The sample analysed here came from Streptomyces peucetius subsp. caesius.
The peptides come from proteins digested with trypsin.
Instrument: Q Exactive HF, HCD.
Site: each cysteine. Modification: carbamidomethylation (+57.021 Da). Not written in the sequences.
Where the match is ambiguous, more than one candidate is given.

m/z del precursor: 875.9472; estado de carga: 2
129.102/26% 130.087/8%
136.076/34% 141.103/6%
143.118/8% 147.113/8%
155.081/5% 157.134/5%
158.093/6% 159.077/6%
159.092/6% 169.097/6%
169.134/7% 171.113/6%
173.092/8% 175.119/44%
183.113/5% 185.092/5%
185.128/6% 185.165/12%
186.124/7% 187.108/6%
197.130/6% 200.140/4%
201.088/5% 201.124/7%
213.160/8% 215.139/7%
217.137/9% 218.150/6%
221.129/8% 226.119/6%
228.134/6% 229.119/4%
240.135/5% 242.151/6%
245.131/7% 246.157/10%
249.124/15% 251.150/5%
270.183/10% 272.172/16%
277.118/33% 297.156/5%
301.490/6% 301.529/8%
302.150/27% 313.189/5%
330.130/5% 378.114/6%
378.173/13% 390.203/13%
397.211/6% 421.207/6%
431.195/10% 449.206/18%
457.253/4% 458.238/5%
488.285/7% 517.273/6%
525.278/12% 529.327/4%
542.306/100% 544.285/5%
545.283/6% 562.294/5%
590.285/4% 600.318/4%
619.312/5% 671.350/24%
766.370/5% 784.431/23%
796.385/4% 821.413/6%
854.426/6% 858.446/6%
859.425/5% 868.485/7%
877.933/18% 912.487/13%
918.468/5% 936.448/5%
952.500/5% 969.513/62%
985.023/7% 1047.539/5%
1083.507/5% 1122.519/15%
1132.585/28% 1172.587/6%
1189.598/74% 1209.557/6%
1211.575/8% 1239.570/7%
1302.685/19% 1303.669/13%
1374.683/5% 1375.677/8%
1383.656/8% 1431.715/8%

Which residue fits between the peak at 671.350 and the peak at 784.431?
It works out to 113.081, which fits leucine or isoleucine (L/I) (residue mass 113.084).

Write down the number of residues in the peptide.
Residues: 16.

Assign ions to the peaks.
175.119 → y1
246.157 → y2
542.306 → y5
671.350 → y6
784.431 → y7
912.487 → y8
969.513 → y9
1132.585 → y10
1189.598 → y11
1302.685 → y12
1431.715 → y13
173.092 → b2
449.206 → b4
562.294 → b5
619.312 → b6
158.093 → y1-NH3
525.278 → y5-NH3
952.500 → y9-NH3
1172.587 → y11-NH3
155.081 → b2-H2O
302.150 → b3-H2O
431.195 → b4-H2O
544.285 → b5-H2O
421.207 → a4
141.103 → internal PA-CO
143.118 → internal LG-CO
169.097 → internal PA
171.113 → internal LG
221.129 → internal TF-CO
242.151 → internal QL
249.124 → internal TF
277.118 → internal FE
297.156 → internal PAQ
390.203 → internal FEL
136.076 → Imm-Y

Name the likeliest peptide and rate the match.
ATFELGYGQLEPAQAR [very strong]

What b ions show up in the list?
b2, b4, b5 and b6.